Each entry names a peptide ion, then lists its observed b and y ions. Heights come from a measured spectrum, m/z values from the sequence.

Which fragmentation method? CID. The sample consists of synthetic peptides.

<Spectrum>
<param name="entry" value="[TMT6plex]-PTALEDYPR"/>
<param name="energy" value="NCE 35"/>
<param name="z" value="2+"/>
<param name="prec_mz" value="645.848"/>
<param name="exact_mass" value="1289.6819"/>
<m_z>272.1717 428.2707 435.2350 499.3078 550.2620 612.3918 679.3046 741.4344 792.3887 856.4614 863.4258 964.4734 1019.5247 1116.5775</m_z>
<h>3 3 75 6 11 7 2 14 3 100 3 2 9 2</h>
<assignment>"y2" "b2" "y3" "b3" "y4" "b4" "y5" "b5" "y6" "b6" "y7" "y8" "b7" "b8"</assignment>
</Spectrum>

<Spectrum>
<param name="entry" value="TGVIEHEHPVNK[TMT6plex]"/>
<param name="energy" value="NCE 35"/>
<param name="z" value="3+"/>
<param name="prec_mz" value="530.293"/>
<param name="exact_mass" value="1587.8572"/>
<m_z>159.0764 258.1448 343.7236 371.2289 376.2757 412.2530 452.2196 476.7743 490.3187 500.2715 545.3038 550.2802 589.3871 607.3016 609.8251 637.3304 666.3671 686.4398 715.9013 744.4120 766.3730 823.4988 903.4319</m_z>
<h>3 16 70 4 9 8 10 8 49 17 28 20 7 4 41 5 100 16 13 4 3 1 31</h>
<assignment>"b2" "b3" "y4^2+" "b4" "y1" "y5^2+" "b8^2+" "y6^2+" "y2" "b5" "y7^2+" "b10^2+" "y3" "b11^2+" "y8^2+" "b6" "y9^2+" "y4" "y10^2+" "y11^2+" "b7" "y5" "b8"</assignment>
</Spectrum>

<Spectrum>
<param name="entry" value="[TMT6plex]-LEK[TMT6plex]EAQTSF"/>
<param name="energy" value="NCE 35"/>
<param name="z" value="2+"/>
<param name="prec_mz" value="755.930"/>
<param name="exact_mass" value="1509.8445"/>
<m_z>253.1183 343.2543 354.1660 472.2969 479.8023 482.2245 515.3209 579.3502 629.8740 673.3900 682.3043 829.5547 958.5974 1029.6345 1039.5621 1157.6930 1168.6047</m_z>
<h>1 8 1 18 37 1 16 77 100 52 30 6 10 12 16 9 13</h>
<assignment>"y2" "b1" "y3" "b2" "b4^2+" "y4" "b5^2+" "b6^2+" "b7^2+" "b8^2+" "y6" "b3" "b4" "b5" "y7" "b6" "y8"</assignment>
</Spectrum>

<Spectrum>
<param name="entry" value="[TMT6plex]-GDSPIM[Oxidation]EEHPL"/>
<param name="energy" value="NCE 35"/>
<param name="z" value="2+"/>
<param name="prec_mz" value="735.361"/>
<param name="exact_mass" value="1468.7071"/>
<m_z>229.1547 366.2136 402.2186 489.2506 495.2562 586.3034 621.2871 624.2988 669.8135 699.3875 771.3342 846.4229 975.4655 981.4710 1068.5031 1104.5081 1241.5670</m_z>
<h>7 3 17 6 4 1 100 2 8 14 1 5 13 2 8 30 14</h>
<assignment>"y2" "y3" "b2" "b3" "y4" "b4" "b9^2+" "y5" "b10^2+" "b5" "y6" "b6" "b7" "y8" "y9" "b8" "b9"</assignment>
</Spectrum>

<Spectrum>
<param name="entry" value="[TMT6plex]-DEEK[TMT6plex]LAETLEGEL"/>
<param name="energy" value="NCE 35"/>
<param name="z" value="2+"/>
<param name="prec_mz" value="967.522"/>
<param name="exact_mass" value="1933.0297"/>
<m_z>345.1971 447.2086 474.2397 560.2926 572.8344 603.2823 637.3557 661.3403 666.3846 687.8795 730.9059 790.3829 795.4272 808.9428 837.4536 861.4200 901.9749 960.5402 1073.6243 1144.6614 1273.7040 1331.7620 1374.7517 1460.8046 1487.8357 1589.8472 1616.8783</m_z>
<h>7 2 6 1 11 9 4 2 9 23 11 4 10 100 68 4 87 5 10 12 13 9 5 7 2 9 1</h>
<assignment>"b1" "y4" "b2" "y5" "b6^2+" "b3" "b7^2+" "y6" "y10^2+" "b8^2+" "y11^2+" "y7" "y12^2+" "b10^2+" "b11^2+" "y8" "b12^2+" "b4" "b5" "b6" "b7" "y10" "b8" "y11" "b9" "y12" "b10"</assignment>
</Spectrum>

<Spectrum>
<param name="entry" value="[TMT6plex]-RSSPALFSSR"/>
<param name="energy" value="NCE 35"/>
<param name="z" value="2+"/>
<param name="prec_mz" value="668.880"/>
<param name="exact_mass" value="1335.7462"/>
<m_z>262.1510 340.6899 349.1830 364.7163 386.2713 421.2583 432.7323 473.3033 494.7925 496.2514 538.3085 560.3354 581.8245 609.3355 657.3881 680.3726 728.4252 777.4254 841.5093 864.4574 951.4894 988.5778 1075.6097 1162.6418</m_z>
<h>6 3 3 3 34 9 3 9 14 9 22 9 37 14 14 6 9 15 17 26 100 12 11 35</h>
<assignment>"y2" "y6^2+" "y3" "b5^2+" "b1" "b6^2+" "y8^2+" "b2" "b7^2+" "y4" "b8^2+" "b3" "b9^2+" "y5" "b4" "y6" "b5" "y7" "b6" "y8" "y9" "b7" "b8" "b9"</assignment>
</Spectrum>

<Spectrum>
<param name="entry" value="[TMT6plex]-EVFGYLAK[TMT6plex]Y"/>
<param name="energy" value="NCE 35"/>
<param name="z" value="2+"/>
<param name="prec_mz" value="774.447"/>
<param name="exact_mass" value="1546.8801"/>
<m_z>359.2128 458.2812 539.3391 605.3496 610.3762 662.3711 683.9104 723.4603 825.4344 886.5236 938.5185 943.5450 1009.5556 1090.6134 1189.6819</m_z>
<h>34 29 18 24 30 18 100 24 24 11 21 33 17 40 26</h>
<assignment>"b1" "b2" "y2" "b3" "y3" "b4" "b8^2+" "y4" "b5" "y5" "b6" "y6" "b7" "y7" "y8"</assignment>
</Spectrum>

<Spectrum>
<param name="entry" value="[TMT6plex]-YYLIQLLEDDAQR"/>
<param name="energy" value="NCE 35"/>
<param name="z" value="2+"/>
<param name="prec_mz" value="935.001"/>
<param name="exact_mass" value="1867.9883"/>
<m_z>303.1775 374.2146 393.2336 489.2416 544.2725 556.2969 604.2686 669.3809 733.3111 782.4650 846.3952 910.5236 959.4792 1023.6076 1087.5378 1136.6917 1200.6219 1265.7343 1313.7059 1380.7612 1476.7693 1495.7882 1566.8253 1694.8839</m_z>
<h>2 58 40 72 1 66 29 100 27 77 45 69 42 60 48 40 64 31 44 57 57 57 8 11</h>
<assignment>"y2" "y3" "b1" "y4" "y9^2+" "b2" "y5" "b3" "y6" "b4" "y7" "b5" "y8" "b6" "y9" "b7" "y10" "b8" "y11" "b9" "y12" "b10" "b11" "b12"</assignment>
</Spectrum>